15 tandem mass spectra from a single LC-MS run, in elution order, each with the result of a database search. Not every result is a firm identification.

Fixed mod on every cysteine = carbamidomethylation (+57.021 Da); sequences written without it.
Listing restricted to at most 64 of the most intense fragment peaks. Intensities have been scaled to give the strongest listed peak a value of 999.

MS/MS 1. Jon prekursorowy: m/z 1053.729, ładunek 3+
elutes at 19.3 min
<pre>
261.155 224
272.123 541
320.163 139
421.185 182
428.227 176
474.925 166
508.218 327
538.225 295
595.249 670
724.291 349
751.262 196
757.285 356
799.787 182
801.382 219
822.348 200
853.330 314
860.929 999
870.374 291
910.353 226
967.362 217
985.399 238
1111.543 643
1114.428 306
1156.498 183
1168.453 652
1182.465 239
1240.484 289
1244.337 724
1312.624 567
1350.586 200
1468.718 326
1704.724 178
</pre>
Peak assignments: nothing assigned
Plausible peptides: no confident match

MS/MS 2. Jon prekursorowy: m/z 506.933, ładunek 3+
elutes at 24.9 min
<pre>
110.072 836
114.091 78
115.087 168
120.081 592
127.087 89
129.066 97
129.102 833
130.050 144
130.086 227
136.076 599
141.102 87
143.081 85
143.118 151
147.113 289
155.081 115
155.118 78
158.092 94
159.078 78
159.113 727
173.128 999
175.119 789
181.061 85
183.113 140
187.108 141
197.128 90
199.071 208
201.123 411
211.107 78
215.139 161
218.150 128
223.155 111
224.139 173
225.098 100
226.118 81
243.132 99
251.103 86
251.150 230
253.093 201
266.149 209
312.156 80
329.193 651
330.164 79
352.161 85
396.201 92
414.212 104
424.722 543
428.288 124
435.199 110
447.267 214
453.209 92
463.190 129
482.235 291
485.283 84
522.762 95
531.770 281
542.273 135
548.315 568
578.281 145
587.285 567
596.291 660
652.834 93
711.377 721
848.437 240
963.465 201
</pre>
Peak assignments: 129.102 y1-H2O, 159.113 a2, 201.123 y2-NH3, 147.113 y1, 130.086 y1-NH3, 187.108 b2, 218.150 y2, 428.288 y4
Plausible peptides: {"SVM[+15.9949]ANEDKLSPLAK": 0.75}

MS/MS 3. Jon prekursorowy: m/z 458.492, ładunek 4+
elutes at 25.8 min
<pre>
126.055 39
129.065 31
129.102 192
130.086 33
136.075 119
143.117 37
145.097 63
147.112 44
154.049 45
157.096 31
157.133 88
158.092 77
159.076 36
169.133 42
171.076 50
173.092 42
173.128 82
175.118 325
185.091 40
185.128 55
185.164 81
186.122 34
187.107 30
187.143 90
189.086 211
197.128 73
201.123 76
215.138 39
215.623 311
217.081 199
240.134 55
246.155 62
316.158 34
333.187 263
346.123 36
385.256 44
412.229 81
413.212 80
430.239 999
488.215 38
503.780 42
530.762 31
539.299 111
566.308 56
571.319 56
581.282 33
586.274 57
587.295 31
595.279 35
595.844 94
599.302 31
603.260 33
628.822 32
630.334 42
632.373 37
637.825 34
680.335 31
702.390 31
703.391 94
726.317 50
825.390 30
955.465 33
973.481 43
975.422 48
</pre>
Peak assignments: nothing assigned
Plausible peptides: none found

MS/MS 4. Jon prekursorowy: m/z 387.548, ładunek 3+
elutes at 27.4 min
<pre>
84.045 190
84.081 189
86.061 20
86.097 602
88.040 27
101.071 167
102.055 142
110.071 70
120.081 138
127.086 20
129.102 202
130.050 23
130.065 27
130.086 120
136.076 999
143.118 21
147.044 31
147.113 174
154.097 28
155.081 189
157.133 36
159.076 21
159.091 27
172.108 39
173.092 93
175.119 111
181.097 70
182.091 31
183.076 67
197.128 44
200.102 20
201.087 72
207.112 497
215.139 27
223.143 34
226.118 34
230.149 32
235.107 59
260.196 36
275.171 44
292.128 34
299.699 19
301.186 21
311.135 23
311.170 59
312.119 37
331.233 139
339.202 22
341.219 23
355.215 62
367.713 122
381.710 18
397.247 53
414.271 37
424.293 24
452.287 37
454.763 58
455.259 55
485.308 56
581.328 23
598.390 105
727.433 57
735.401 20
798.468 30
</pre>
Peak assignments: nothing assigned
Plausible peptides: no confident match

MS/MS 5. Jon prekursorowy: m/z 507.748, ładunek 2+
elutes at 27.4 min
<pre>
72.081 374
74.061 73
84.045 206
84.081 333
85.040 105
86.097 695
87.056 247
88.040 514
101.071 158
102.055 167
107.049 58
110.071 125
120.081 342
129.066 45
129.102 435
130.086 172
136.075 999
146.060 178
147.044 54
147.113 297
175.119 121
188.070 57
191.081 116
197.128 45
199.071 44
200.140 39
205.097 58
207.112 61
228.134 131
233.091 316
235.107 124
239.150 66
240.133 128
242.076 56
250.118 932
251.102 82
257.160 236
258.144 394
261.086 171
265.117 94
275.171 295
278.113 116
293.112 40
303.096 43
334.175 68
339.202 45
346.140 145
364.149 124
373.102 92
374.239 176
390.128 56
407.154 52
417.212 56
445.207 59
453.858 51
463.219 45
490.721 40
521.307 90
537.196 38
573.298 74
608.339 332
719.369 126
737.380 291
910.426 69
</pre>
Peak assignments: nothing assigned
Plausible peptides: not identified

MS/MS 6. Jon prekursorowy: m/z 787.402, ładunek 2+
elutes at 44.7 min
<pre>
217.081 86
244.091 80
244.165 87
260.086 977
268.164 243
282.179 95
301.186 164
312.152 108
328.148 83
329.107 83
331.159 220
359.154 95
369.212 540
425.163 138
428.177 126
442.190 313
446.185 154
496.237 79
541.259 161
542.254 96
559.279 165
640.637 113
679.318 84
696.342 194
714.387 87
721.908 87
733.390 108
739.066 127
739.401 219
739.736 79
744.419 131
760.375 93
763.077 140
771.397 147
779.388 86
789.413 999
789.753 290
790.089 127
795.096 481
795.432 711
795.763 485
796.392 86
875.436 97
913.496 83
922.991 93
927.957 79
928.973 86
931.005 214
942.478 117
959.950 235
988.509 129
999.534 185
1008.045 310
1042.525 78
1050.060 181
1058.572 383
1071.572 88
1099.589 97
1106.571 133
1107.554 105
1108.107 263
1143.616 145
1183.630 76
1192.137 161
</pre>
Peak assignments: nothing assigned
Plausible peptides: not identified

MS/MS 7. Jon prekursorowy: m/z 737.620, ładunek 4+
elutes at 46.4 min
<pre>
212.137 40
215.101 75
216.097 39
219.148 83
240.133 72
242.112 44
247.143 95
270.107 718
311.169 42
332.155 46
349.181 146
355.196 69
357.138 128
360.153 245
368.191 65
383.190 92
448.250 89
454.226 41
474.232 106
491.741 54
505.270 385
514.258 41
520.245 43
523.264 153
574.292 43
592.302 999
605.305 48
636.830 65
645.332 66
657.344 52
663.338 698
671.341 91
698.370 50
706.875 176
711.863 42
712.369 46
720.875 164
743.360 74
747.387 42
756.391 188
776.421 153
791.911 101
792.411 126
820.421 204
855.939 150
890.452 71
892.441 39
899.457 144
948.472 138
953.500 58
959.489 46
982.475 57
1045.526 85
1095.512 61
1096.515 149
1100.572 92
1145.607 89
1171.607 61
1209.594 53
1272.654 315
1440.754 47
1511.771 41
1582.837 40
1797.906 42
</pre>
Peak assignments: nothing assigned
Plausible peptides: no confident match

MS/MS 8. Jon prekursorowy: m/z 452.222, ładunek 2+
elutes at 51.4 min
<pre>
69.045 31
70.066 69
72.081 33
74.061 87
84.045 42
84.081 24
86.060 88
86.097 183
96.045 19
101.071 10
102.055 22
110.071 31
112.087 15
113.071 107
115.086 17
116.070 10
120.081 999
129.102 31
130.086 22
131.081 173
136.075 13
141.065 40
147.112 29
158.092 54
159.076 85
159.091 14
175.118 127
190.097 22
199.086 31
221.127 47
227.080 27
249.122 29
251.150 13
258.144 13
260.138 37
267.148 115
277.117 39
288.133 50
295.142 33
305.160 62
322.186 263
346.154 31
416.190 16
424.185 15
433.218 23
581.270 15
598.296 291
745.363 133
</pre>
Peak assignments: 120.081 F immonium, 598.296 y4, 322.186 y2, 131.081 a2, 745.363 y5, 175.118 y1, 267.148 int(FF-CO), 74.061 T immonium, 159.076 b2, 305.160 y2-NH3, 158.092 y1-NH3, 288.133 b3-H2O, 221.127 int(TF-CO), 84.045 E-H2O immonium, 141.065 b2-H2O, 277.117 int(FE), 295.142 int(FF), 249.122 int(TF), 433.218 y3-H2O, 102.055 E immonium, 424.185 int(FFE), 581.270 y4-NH3, 112.087 R-NH3 immonium
Plausible peptides: {"GTFFEFR": 0.65}

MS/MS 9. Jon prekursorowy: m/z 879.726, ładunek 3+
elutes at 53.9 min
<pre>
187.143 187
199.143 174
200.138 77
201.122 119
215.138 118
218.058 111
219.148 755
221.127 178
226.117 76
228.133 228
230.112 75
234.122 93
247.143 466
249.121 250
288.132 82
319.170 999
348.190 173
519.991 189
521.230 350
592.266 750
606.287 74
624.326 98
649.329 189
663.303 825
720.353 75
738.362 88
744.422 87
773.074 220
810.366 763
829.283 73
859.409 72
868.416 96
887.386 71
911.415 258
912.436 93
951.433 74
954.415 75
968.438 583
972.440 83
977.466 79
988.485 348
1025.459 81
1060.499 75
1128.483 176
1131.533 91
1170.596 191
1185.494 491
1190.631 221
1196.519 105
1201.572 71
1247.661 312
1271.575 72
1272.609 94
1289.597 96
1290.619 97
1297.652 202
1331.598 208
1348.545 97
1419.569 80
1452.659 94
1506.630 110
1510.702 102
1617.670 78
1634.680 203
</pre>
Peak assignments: nothing assigned
Plausible peptides: no peptide assigned

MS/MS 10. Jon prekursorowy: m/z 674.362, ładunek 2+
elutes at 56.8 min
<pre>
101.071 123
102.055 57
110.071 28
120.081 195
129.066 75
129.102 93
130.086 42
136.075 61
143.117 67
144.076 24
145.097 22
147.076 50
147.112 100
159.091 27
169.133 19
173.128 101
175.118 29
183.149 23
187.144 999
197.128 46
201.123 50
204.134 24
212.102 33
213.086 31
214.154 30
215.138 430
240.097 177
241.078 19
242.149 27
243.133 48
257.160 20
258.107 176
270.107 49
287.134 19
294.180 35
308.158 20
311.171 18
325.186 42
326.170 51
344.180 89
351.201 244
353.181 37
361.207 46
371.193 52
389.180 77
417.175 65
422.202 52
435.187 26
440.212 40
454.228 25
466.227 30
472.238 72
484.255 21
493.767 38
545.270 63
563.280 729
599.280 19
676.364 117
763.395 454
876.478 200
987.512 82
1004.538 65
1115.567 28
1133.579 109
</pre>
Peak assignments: nothing assigned
Plausible peptides: no confident match

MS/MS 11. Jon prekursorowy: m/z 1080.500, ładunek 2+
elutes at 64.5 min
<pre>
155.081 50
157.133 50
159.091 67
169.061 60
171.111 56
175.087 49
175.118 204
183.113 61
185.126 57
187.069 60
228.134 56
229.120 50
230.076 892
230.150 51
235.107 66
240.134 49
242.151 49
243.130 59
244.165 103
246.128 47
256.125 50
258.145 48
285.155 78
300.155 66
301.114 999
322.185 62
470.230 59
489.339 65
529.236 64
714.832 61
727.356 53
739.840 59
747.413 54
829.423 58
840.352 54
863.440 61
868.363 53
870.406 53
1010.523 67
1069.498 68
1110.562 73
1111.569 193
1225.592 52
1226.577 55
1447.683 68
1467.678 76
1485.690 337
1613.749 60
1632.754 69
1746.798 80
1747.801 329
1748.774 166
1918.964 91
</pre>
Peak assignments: nothing assigned
Plausible peptides: none found

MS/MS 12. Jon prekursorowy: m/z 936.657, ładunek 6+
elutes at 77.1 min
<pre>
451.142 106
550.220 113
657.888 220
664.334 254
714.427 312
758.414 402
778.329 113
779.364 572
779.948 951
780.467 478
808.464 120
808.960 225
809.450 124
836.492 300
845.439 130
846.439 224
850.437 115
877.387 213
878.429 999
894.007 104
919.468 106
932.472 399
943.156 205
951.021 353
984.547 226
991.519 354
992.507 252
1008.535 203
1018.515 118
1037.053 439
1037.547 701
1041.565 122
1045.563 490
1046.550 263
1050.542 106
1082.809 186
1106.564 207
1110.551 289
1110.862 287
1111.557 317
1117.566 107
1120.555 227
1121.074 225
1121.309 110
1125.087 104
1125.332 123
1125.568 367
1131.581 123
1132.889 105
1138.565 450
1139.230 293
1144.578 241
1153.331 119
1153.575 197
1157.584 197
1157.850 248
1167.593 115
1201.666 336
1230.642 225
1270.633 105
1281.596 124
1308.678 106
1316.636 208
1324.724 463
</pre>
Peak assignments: nothing assigned
Plausible peptides: unidentified

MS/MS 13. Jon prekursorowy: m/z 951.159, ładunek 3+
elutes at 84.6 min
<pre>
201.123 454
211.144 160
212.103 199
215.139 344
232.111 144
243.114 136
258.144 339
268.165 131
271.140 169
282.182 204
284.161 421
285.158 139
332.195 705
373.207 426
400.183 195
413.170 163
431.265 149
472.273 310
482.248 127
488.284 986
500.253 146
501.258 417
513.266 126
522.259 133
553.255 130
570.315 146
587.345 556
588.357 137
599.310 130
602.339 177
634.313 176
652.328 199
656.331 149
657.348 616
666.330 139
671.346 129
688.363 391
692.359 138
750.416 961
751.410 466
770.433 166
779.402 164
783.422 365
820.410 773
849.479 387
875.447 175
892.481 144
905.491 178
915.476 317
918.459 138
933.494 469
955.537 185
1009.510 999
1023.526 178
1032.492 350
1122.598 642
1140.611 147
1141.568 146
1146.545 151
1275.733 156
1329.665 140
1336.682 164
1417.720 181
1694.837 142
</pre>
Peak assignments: nothing assigned
Plausible peptides: not identified

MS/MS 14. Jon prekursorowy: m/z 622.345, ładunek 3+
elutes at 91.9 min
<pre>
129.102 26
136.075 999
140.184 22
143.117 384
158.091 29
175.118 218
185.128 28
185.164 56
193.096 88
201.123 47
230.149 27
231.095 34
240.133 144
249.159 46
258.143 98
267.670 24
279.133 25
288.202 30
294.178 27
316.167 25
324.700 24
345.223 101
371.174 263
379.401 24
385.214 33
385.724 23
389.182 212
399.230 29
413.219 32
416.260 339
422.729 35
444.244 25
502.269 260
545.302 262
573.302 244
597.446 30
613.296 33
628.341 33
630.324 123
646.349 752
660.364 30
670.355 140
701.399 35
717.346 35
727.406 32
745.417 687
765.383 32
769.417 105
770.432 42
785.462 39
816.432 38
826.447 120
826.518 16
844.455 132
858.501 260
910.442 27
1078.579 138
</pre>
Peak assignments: nothing assigned
Plausible peptides: no confident match

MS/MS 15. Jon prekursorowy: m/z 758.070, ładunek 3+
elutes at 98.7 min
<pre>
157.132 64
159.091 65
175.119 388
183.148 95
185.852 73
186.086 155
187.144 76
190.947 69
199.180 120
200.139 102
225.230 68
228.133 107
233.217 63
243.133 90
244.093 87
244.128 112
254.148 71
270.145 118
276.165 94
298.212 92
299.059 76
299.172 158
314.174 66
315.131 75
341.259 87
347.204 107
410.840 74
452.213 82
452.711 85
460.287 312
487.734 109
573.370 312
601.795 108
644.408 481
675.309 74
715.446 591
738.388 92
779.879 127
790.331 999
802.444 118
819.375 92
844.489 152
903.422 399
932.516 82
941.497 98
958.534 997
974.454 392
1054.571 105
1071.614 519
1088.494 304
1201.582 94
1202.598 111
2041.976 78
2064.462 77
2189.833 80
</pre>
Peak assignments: nothing assigned
Plausible peptides: no confident match

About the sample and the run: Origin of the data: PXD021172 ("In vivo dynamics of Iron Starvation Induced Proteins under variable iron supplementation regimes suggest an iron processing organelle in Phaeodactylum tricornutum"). Source organism: Phaeodactylum tricornutum. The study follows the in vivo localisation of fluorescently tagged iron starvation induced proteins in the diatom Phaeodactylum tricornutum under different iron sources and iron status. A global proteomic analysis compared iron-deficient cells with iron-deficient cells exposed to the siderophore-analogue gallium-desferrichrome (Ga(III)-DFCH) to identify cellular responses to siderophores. Sample conditions: material: cells. Digestion protease: trypsin. The data come from Q Exactive Plus.